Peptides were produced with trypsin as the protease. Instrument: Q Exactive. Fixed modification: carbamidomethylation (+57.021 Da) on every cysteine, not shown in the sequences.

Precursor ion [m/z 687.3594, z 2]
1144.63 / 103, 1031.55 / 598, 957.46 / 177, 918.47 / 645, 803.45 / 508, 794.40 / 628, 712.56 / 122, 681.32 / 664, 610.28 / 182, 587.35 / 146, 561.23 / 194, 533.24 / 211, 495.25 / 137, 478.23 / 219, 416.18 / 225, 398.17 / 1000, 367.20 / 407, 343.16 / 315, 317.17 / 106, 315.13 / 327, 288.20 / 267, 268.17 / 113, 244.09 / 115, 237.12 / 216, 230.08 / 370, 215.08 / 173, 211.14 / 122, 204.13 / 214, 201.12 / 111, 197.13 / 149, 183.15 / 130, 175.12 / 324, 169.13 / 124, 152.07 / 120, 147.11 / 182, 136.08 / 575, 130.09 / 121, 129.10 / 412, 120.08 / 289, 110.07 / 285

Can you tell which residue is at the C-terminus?
R, that is, arginine.

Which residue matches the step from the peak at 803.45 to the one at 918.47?
Gap 115.02: aspartate (D), residue mass 115.03.

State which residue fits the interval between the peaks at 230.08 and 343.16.
That is a gap of 113.08, so it matches leucine or isoleucine (L/I) (residue mass 113.08).

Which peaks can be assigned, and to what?
- 175.12: y(1)
- 288.20: y(2)
- 803.45: y(6)
- 918.47: y(7)
- 1031.55: y(8)
- 1144.63: y(9)
- 230.08: b(2)
- 343.16: b(3)
- 957.46: b(8)

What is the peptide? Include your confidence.
NDLIDCLIELR
Reliability: secure, 99%

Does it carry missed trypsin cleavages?
Missed sites: 0.

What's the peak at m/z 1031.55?
m/z 1031.55 is y(8): the last 8 residues (IDCLIELR), charge 1+.

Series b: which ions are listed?
b2, b3 and b8.